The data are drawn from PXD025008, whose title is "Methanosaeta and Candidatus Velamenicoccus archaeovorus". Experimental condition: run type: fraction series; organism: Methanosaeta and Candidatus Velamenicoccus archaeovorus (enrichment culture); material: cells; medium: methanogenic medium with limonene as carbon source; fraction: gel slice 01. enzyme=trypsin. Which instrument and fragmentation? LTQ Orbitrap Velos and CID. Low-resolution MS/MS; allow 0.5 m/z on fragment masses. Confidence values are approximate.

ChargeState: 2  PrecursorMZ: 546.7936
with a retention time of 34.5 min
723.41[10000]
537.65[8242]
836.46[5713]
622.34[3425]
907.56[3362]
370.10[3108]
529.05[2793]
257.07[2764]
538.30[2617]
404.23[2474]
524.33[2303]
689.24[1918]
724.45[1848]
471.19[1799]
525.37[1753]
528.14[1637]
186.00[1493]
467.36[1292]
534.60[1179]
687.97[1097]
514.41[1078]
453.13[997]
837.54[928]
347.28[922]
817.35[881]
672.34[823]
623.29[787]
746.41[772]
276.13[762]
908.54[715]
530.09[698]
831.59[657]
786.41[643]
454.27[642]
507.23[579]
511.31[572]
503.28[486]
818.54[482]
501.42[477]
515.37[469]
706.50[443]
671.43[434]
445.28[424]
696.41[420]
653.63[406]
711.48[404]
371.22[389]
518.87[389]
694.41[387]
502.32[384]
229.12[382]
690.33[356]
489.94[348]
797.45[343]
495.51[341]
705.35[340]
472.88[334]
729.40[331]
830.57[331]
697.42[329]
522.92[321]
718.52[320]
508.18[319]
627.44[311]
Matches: {"NAALTAFGATR": "99%"}
Calculated monoisotopic mass: 1091.5724 Da | Precursor mass error: +0.3 ppm | Cleavages seen: 7 of 10 | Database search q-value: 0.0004 | Order not fixed by the main ion series: N1-A2, A6-F7, T10-R11
Fragment ions: b2 at 186.00 | a3 at 229.12 | b3 at 257.07 | y2 at 276.13 | y3 at 347.28 | b4 at 370.10 | b4 13C at 371.22 | y4 at 404.23 | b5-H2O at 453.13 | b5 at 471.19 | b6-H2O at 524.33 | precursor-H2O 2+ at 537.65 | y6 at 622.34 | y6 13C at 623.29 | b7-NH3 at 672.34 | b7 at 689.24 | b7 13C at 690.33 | y7-H2O at 705.35 | y7 at 723.41 | y7 13C at 724.45 | b8-NH3 at 729.40 | b8 at 746.41 | b9 at 817.35 | b9 13C at 818.54 | y8 at 836.46 | y8 13C at 837.54 | y9 at 907.56 | y9 13C at 908.54